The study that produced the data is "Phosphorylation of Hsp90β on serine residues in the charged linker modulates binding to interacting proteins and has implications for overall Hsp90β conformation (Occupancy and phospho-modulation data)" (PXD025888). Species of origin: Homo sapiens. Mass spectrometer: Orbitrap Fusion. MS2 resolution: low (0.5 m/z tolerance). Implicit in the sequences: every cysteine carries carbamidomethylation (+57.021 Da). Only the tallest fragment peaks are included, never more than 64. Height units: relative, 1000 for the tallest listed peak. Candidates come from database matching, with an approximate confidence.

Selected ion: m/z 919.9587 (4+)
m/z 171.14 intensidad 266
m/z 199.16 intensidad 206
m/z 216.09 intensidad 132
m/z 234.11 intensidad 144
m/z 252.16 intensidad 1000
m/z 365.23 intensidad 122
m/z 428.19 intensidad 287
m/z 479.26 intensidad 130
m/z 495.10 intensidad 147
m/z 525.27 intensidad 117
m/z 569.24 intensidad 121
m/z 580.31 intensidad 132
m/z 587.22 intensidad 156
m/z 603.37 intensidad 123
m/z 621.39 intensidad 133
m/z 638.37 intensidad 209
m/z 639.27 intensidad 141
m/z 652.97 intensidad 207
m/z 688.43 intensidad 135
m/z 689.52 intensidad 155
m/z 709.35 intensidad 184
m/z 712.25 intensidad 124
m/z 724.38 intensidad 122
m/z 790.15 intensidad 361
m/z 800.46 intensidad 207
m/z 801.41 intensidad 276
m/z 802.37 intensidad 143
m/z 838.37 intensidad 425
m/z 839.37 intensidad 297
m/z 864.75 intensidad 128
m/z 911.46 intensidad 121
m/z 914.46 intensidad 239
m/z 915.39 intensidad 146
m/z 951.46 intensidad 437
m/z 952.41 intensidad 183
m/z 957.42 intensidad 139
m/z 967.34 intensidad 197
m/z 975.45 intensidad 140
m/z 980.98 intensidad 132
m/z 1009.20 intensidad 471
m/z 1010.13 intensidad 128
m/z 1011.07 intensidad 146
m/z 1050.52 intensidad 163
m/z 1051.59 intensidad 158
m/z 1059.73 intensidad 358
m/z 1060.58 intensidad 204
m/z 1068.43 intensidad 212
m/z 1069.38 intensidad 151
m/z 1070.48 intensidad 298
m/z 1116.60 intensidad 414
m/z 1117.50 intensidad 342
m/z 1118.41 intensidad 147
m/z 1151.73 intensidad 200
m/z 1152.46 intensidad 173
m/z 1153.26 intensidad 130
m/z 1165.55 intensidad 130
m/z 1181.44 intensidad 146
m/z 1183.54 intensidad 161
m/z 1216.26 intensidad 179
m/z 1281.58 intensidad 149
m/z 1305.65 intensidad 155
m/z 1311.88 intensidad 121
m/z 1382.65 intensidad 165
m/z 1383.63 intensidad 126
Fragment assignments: 252.16 (y2+ +PK(+8.01)), 365.23 (y3+ +I), 479.26 (y4+ +N), 580.31 (y5+ +T), 709.35 (y6+ +E), 838.37 (y7+ +E), 951.46 (y8+ +L), 1050.52 (y9+ +V), 1165.55 (y10+ +D), 980.98 (y17++), 1009.20 (y18++ +G), 1059.73 (y19++ +T), 1151.73 (y21++ +AL), 1281.58 (y24++ +MGA), 1382.65 (y26++ +SD), 199.16 (b2+ +VV), 428.19 (b4+ +DN), 525.27 (b5+ +P), 638.37 (b6+ +I), 801.41 (b7+ +Y), 914.46 (b8+ +L), 234.11 (y2-H2O+), 1183.54 (b23-H2O++), 171.14 (a2+), 802.37 (b7+ isotope), 839.37 (y7+ isotope), 915.39 (b8+ isotope), 952.41 (y8+ isotope)
Ranked matches:
- VVDNPIYLSDMGAALTGAESHELQDVLEETNIPK(+8.01) | 0.99
Chemical formula: C153[13C]6H254N38[15N]2O57S; Theoretical neutral mass: 3675.8069 Da; Precursor mass error: -0.3 ppm; Explained intensity: 52%; Bonds covered: 20 of 33; Protein: Lon protease homolog, mitochondrial (LONP1, P36776); Location: 324-357; Precursor neutral mass: 3675.806 Da